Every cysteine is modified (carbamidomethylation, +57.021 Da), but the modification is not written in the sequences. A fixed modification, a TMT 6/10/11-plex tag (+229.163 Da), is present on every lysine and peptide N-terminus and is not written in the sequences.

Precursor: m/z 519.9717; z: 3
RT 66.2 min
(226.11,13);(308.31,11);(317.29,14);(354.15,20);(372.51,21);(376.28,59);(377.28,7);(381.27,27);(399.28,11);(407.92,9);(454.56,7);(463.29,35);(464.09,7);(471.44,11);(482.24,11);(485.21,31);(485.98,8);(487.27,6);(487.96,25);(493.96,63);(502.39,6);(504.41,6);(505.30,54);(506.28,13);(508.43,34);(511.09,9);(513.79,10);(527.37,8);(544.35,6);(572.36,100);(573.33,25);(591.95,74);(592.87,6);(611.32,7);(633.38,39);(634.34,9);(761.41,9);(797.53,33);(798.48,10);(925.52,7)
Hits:
1) QITPQQQEK (high, 99%)
Modified residues: only the fixed ones
Formula: C62[13C]8H118N16[15N]2O21
Calculated mass: 1556.8928 Da
Intensity explained: 71%
Backbone bonds with an ion: 6 of 8
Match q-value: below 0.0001
Protein match: DNA-dependent protein kinase catalytic subunit (PRKDC, P78527)
Protein's organism: Homo sapiens
Neutral mass: 1556.893 Da
Marked peaks: 317.29 (y3^2), 376.28 (y1), 377.28 (y1 13C), 381.27 (y4^2), 399.28 (b5^2), 463.29 (b6^2), 471.44 (b2), 487.27 (y2-H2O), 493.96 (y6^2), 505.30 (y2), 506.28 (y2 13C), 527.37 (b7^2), 572.36 (b3), 573.33 (b3 13C), 591.95 (b8^2), 633.38 (y3), 634.34 (y3 13C), 761.41 (y4), 797.53 (b5), 798.48 (b5 13C), 925.52 (b6)

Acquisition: Species: Homo sapiens. Proteolytic enzyme: trypsin. Measured on Orbitrap Fusion (CID). Fragment tolerance: 0.5 m/z.